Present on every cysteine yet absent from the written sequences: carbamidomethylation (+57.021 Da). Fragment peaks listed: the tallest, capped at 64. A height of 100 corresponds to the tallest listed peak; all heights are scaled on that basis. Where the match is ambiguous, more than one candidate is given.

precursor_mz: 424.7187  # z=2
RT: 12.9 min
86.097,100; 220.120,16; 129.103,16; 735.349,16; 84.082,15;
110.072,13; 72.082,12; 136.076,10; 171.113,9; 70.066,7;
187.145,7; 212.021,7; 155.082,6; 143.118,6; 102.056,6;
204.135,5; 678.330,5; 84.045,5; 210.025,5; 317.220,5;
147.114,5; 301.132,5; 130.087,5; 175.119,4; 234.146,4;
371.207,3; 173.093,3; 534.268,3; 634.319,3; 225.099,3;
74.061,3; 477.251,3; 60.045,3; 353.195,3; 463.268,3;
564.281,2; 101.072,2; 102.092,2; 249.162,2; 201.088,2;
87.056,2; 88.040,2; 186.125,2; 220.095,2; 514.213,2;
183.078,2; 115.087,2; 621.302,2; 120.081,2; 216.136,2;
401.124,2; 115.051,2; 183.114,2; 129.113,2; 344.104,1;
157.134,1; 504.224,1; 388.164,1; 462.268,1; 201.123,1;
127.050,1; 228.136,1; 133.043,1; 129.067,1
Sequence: LGGGSCLGK, probability 0.99
Modified residues: only the fixed ones
Precursor mass error: +0.8 ppm
Share of listed intensity explained: 55%
Protein: Chloroquine resistance transporter (CRT, Q8IBZ9)
Protein positions: 35-43
Observed mass: 847.423 Da
Order not fixed by the main ion series: none
Annotated peaks: 60.045 immonium S; 84.082 immonium K-NH3; 86.097 immonium L/I; 87.056 internal GG-CO; 115.051 internal GG; 129.103 y1-H2O; 130.087 y1-NH3; 133.043 immonium C(cam); 143.118 a2; 147.114 y1; 171.113 b2; 186.125 y2-H2O; 204.135 y2; 228.136 b3; 317.220 y3; 477.251 y4; 514.213 b6-H2O; 564.281 y5; 621.302 y6; 678.330 y7; 735.349 y8

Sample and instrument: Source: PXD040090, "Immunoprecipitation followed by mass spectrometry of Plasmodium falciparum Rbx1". The sample analysed here came from Plasmodium falciparum 3D7. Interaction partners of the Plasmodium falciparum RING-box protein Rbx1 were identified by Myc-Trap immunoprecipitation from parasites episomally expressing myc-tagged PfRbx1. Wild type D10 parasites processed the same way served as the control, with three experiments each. Experimental condition: genotype: episomal PfRbx1-myc expression; treatment: Myc-Trap immunoprecipitation; extract: anti-Myc immunoprecipitate eluate. Enzymatic digestion was performed using trypsin. For these measurements the instrument was Q Exactive HF and fragmentation was done by HCD.